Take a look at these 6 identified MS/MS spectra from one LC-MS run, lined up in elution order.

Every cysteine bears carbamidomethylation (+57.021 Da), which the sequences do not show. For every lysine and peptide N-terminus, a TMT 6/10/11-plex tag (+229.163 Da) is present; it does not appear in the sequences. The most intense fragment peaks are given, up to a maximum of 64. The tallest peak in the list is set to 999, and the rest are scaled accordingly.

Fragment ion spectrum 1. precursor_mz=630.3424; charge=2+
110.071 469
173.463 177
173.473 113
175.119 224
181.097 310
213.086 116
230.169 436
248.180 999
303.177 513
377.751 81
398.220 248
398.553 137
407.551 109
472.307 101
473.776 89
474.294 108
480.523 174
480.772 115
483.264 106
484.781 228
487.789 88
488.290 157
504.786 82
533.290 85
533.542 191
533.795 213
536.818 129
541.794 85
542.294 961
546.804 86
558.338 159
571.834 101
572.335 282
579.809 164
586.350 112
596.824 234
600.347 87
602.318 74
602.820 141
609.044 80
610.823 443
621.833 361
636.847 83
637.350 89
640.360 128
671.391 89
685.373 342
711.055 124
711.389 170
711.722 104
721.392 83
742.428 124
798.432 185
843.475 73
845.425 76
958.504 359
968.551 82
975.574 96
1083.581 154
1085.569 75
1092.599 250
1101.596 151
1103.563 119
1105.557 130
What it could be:
* AAVEAATNAGR, 90%
Cleavages seen: 6 of 10 | Taxon: Chaetomium thermophilum | Residues the ladder does not order: A1-E4, A9-G10
Fragment ions: 175.119 = y1 | 230.169 = whole tag | 303.177 = y3 | 600.347 = b4 | 621.833 = precursor-17^2+ | 671.391 = b5 | 742.428 = b6 | 843.475 = b7 | 1085.569 = b10

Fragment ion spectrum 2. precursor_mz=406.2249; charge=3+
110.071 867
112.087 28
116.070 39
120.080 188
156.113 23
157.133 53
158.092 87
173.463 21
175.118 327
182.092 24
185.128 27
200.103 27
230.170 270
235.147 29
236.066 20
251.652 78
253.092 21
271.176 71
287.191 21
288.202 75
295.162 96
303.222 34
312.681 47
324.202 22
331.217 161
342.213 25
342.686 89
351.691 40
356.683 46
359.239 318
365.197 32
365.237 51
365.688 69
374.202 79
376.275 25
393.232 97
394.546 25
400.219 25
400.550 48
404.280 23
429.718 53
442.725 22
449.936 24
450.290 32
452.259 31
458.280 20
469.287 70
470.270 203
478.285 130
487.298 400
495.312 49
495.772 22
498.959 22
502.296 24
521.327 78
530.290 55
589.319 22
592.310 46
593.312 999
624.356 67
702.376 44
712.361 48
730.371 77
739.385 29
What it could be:
* TFDHQALR, 99%
Cleavages seen: 7 of 7 | Taxon: Chaetomium thermophilum | Residues the ladder does not order: none
Fragment ions: 110.071 = immonium H | 112.087 = immonium R-17 | 120.080 = immonium F | 157.133 = internal AL-28 | 158.092 = y1-17 | 175.118 = y1 | 185.128 = internal AL | 200.103 = internal QA | 230.170 = whole tag | 253.092 = internal DH | 271.176 = y2-17 | 288.202 = y2 | 303.222 = a1 | 312.681 = y5^2+ | 331.217 = b1 | 342.213 = y3-17 | 356.683 = b4-18^2+ | 359.239 = y3 | 365.688 = b4^2+ | 400.219 = precursor-18^3+ | 400.550 = precursor-17^3+ | 429.718 = b5^2+ | 450.290 = a2 | 469.287 = y4-18 | 470.270 = y4-17 | 478.285 = b2 | 487.298 = y4 | 593.312 = b3 | 624.356 = y5 | 702.376 = a4 | 712.361 = b4-18 | 730.371 = b4 | 739.385 = y6

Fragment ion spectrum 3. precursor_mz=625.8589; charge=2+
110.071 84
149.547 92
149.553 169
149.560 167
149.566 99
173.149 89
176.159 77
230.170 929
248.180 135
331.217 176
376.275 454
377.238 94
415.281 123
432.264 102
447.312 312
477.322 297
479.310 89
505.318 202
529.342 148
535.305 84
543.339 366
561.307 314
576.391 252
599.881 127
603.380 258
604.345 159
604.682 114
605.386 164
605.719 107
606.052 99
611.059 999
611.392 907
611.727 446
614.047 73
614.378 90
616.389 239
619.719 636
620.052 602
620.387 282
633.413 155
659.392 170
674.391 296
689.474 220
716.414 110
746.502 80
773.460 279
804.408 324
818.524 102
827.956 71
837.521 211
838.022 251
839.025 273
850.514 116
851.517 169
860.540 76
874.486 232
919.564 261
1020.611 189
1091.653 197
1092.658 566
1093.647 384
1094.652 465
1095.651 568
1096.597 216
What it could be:
* FGTGPDAK, 90%
Cleavages seen: 5 of 7 | Taxon: Chaetomium thermophilum | Residues the ladder does not order: G2-T3, P5-D6
Fragment ions: 230.170 = whole tag | 376.275 = y1 | 377.238 = b1 | 447.312 = y2 | 535.305 = b3 | 659.392 = y4 | 716.414 = y5 | 804.408 = b6 | 874.486 = y7
Probable second peptide in the scan: TTELVTK (2+), giving 432.264 = b2 | 477.322 = y2 | 561.307 = b3 | 576.391 = y3 | 674.391 = b4 | 689.474 = y4 | 773.460 = b5 | 919.564 = y6

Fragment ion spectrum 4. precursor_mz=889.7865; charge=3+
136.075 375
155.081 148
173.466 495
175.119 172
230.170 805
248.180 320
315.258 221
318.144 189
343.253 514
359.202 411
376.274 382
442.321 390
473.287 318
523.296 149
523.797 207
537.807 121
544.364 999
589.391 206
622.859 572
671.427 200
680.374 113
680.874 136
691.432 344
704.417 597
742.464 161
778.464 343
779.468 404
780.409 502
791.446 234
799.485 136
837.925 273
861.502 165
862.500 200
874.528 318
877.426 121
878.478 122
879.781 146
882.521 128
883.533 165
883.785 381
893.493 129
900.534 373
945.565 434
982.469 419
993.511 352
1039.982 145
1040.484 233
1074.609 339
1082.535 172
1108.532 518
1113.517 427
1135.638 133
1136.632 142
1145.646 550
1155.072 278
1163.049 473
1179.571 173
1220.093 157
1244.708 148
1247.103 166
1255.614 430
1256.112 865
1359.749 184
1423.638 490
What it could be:
* IVFDSSDDAEDVAEASAKPSR, 99%
Cleavages seen: 17 of 20 | Taxon: Chaetomium thermophilum | Residues the ladder does not order: S16-K18, P19-S20
Fragment ions: 175.119 = y1 | 230.170 = whole tag | 315.258 = a1 | 343.253 = b1 | 359.202 = y3 | 442.321 = b2 | 473.287 = y7^2+ | 537.807 = y8^2+ | 589.391 = b3 | 622.859 = y10^2+ | 680.374 = y11^2+ | 680.874 = y11^2+ 13C | 704.417 = b4 | 780.409 = y13^2+ | 791.446 = b5 | 837.925 = y14^2+ | 874.528 = y6 | 878.478 = b6 | 883.785 = precursor-18^3+ | 945.565 = y7 | 982.469 = y17^2+ | 993.511 = b7 | 1039.982 = y18^2+ | 1040.484 = y18^2+ 13C | 1074.609 = y8 | 1108.532 = b8 | 1113.517 = y19^2+ | 1145.646 = y9 | 1155.072 = b18^2+ | 1163.049 = y20^2+ | 1179.571 = b9 | 1244.708 = y10 | 1359.749 = y11 | 1423.638 = b11

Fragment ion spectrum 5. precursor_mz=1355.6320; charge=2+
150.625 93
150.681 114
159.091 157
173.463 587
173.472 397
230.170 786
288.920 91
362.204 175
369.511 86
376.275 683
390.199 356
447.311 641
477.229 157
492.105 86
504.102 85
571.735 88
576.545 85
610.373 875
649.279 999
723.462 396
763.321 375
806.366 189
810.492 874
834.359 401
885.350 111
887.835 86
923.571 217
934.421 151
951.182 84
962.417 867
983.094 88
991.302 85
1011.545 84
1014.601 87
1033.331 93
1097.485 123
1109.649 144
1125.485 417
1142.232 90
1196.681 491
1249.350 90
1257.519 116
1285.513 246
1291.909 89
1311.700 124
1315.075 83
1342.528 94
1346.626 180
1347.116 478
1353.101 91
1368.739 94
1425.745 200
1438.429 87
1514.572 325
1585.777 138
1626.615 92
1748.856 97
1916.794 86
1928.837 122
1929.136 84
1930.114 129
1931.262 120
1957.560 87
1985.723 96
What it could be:
* CSGDNAQYCGGDSWLSLYAK, 99%
Cleavages seen: 18 of 19 | Taxon: Chaetomium thermophilum | Residues the ladder does not order: G3-D4
Fragment ions: 159.091 = immonium W | 230.170 = whole tag | 362.204 = a1 | 376.275 = y1 | 390.199 = b1 | 447.311 = y2 | 477.229 = b2 | 610.373 = y3 | 649.279 = b4 | 723.462 = y4 | 763.321 = b5 | 806.366 = a6 | 810.492 = y5 | 834.359 = b6 | 923.571 = y6 | 934.421 = a7 | 962.417 = b7 | 1097.485 = a8 | 1109.649 = y7 | 1125.485 = b8 | 1196.681 = y8 | 1257.519 = a9 | 1285.513 = b9 | 1311.700 = y9 | 1342.528 = b10 | 1346.626 = precursor-18^2+ | 1347.116 = precursor-17^2+ | 1368.739 = y10 | 1425.745 = y11 | 1514.572 = b12 | 1585.777 = y12 | 1748.856 = y13

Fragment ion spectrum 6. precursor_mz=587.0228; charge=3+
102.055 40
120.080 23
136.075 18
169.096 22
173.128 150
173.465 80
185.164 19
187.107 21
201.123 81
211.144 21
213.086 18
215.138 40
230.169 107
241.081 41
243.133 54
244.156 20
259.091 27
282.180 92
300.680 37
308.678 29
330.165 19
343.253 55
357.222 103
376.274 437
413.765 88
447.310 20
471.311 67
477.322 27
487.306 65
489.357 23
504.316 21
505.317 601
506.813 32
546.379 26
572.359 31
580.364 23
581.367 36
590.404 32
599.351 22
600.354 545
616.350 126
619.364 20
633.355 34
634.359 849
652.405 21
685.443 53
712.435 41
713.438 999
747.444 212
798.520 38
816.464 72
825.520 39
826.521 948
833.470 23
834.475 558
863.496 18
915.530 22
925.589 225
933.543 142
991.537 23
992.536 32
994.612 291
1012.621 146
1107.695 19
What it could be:
* IQELLVSLEEK, 99%
Cleavages seen: 10 of 10 | Taxon: Chaetomium thermophilum | Residues the ladder does not order: none
Fragment ions: 102.055 = immonium E | 169.096 = internal VS-18 | 173.128 = internal SL-28 | 187.107 = internal VS | 201.123 = internal SL | 215.138 = internal EL-28 | 230.169 = whole tag | 241.081 = internal EE-18 | 243.133 = internal EL | 244.156 = y2-18^2+ | 259.091 = internal EE | 308.678 = y3-18^2+ | 330.165 = internal SLE | 343.253 = b1 | 376.274 = y1 | 471.311 = b2 | 487.306 = y2-18 | 505.317 = y2 | 572.359 = a3 | 580.364 = y8^2+ | 600.354 = b3 | 616.350 = y3-18 | 634.359 = y3 | 685.443 = a4 | 713.438 = b4 | 747.444 = y4 | 816.464 = y5-18 | 826.521 = b5 | 834.475 = y5 | 915.530 = y6-18 | 925.589 = b6 | 933.543 = y6 | 994.612 = b7-18 | 1012.621 = b7 | 1107.695 = b8-18

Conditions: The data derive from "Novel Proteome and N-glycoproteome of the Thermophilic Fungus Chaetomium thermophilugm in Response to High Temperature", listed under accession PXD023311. The sample is from Thermochaetoides thermophila. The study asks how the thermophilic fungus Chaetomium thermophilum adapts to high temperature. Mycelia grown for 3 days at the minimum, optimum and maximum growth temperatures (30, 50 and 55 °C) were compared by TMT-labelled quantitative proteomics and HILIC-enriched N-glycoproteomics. Sample conditions: strain: CGMCC 3.17990; material: mycelium; medium: CCM medium; time: 3 days growth; temperature: 30, 50 and 55 °C mixed in one TMT set; fraction: 4. Proteins were subjected to digestion with trypsin. The instrument was Q Exactive Plus, and the fragmentation method was HCD.